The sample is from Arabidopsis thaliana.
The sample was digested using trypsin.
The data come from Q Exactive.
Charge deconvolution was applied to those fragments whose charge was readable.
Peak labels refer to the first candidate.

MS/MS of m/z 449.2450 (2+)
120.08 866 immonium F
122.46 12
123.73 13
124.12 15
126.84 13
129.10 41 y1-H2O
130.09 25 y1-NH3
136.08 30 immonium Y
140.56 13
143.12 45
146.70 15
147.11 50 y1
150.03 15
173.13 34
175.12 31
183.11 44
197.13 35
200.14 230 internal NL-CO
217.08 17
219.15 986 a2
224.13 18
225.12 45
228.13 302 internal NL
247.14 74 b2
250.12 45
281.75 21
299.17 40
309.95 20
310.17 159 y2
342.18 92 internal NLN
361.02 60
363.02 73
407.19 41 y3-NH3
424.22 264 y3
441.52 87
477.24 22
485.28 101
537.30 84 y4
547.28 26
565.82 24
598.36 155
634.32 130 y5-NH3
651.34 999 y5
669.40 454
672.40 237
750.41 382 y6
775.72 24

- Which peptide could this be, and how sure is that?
  FVNLNYK (99%)

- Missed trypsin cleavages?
  No missed sites.